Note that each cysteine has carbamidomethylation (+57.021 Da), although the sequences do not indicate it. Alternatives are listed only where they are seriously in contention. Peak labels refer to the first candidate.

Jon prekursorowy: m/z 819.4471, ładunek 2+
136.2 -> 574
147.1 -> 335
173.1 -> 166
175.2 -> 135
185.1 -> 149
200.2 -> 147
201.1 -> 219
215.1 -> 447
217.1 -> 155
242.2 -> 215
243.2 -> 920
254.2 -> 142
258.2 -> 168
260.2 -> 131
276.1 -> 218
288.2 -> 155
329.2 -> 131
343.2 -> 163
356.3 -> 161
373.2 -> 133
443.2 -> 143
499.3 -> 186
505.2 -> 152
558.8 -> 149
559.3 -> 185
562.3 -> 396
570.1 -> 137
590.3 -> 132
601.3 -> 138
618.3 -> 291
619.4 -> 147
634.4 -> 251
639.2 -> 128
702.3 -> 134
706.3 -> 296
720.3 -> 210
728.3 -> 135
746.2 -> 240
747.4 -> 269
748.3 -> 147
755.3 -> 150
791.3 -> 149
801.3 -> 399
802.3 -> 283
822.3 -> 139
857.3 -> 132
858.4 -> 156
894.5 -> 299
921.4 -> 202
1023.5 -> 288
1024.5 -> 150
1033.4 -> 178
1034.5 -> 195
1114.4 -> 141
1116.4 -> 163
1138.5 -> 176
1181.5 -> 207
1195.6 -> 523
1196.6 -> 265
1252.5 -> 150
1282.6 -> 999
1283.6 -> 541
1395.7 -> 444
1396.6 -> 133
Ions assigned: 147.1 is y1+ | 215.1 is a2+ | 242.2 is y2-H2O+ | 243.2 is b2+ | 260.2 is y2+ | 356.3 is b3+ or y3-NH3+ | 373.2 is y3+ | 443.2 is b4+ | 634.4 is y5+ | 747.4 is y6+ | 748.3 is y6+ M+1 | 894.5 is y7+ | 1023.5 is y8+ | 1024.5 is y8+ M+1 | 1138.5 is y9+ | 1195.6 is y10+ | 1196.6 is y10+ M+1 | 1282.6 is y11+ | 1283.6 is y11+ M+1 | 1395.7 is y12+ | 1396.6 is y12+ M+1
Candidate: LEISGDEFLNFLLK [firm]
PTMs: none
Formula: C77H120N16O23
Theoretical neutral mass: 1636.8712 Da
Precursor error: +5.1 ppm
Explained intensity: 46%
Bonds covered: 11 of 13
Protein match: Ankyrin repeat, SAM and basic leucine zipper domain-containing protein 1 (Asz1, Q8VD46)
Location: 349-362

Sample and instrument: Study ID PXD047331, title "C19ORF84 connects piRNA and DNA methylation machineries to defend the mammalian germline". The sample was sourced from Mus musculus. Proteolysis: trypsin. Instrument used: Orbitrap Fusion Lumos. Fragmentation used: HCD. The fragment scans are low resolution (about ±0.5 m/z).